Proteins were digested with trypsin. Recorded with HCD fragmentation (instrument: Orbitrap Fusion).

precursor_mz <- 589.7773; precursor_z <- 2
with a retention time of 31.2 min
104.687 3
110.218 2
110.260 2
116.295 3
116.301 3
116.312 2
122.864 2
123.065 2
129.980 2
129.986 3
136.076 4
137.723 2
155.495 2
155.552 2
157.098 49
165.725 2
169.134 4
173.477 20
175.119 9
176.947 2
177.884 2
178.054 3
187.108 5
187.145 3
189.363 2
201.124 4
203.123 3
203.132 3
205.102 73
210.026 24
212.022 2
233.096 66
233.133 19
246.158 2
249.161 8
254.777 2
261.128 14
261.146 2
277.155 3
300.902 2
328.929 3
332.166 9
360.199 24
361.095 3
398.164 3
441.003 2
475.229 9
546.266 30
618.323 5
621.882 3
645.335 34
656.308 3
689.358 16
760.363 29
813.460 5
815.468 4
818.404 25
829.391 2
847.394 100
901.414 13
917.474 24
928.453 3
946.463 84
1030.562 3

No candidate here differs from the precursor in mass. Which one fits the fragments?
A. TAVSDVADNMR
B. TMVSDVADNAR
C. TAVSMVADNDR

B
b and y ions that find a matching peak: 1 for A, 11 for B and 1 for C.

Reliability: 99%
Assignments:
175.119,y1
187.108,int VS
205.102,a2
233.096,b2
246.158,y2
332.166,b3
360.199,y3
475.229,y4
546.266,y5
645.335,y6
760.363,y7
829.391,y8-H2O
847.394,y8
928.453,y9-H2O
946.463,y9